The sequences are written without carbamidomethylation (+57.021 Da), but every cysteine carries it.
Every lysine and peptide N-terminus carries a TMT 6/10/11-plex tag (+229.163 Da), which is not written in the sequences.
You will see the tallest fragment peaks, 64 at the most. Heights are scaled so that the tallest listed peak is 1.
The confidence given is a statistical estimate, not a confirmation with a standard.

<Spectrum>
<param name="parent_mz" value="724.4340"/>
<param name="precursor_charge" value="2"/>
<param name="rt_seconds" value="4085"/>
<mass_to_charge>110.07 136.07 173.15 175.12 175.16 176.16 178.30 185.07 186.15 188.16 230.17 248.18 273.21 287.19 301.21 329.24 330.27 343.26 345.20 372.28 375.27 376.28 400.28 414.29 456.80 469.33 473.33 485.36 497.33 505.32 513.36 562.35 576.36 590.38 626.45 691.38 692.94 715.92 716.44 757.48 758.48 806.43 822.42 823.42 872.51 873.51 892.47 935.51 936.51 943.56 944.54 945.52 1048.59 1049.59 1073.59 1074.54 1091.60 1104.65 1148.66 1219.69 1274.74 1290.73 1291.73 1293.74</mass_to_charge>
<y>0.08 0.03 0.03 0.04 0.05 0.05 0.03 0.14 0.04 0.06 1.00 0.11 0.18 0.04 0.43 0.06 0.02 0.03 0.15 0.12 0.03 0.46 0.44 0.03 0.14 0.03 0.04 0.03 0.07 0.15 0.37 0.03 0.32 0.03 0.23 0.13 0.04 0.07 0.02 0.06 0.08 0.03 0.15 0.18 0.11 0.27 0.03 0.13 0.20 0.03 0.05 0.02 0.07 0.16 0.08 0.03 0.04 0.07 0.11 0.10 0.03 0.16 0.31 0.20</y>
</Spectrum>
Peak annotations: y1 +K (376.28); y2 +E (505.32); y3 +A (576.36); y4 +D (691.38); y5 +M (822.42); y6 +L (935.51); y7 +L (1048.59); b1 +A (301.21); b2 +V (400.28); b3 +L (513.36); b4 +L (626.45); b5 +M (757.48); b6 +D (872.51); a1 (273.21); a2 (372.28); precursor-NH3^2+ (715.92); intact tag (230.17)
Matches: {"AVLLMDAEK": "confident"}
Mods: only the fixed ones | Monoisotopic mass: 1446.8522 Da | Precursor error: +0.9 ppm | Backbone bonds with an ion: 8 of 8 | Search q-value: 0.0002

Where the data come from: Organisms in this study: Homo sapiens and Mus musculus. Sample conditions: method: TMT isobaric labelling, high pH reversed-phase fractionation, nanoLC-MS/MS DDA; fraction: fraction 3. Proteins were proteolysed with trypsin. MS2 fragmentation method: HCD.